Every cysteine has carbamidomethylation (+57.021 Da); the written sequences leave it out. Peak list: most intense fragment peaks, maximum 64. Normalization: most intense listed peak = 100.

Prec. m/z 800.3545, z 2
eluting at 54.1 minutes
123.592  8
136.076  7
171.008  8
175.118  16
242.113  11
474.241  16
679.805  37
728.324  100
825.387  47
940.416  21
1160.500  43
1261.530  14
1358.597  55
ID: SGPPTGYDSTYGAGNR (prob. 0.99)
PTMs: none
Chemical formula: C67H98N20O26
Calculated mass: 1598.6961 Da
Precursor error: -1.0 ppm
Backbone bonds with an ion: 8 of 15
Organism: Glycine max
Order taken from the database: S1-G2, G6-Y7, S9-Y11, G12-N15
Identified fragments: y1 +R at 175.118, y5 at 474.241, y8 +STY at 825.387, y9 +D at 940.416, y11 +GY at 1160.500, y12 +T at 1261.530, y13 +P at 1358.597, y13^2 at 679.805, y14^2 +P at 728.324, b3 +SGP at 242.113, Imm-Y at 136.076

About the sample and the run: The sample material stems from Glycine max. Recorded for this sample: material: leaf; setting: growth chamber, vermiculite; time: 28 days after planting. For digestion, trypsin was used. Analysis was carried out on Q Exactive HF.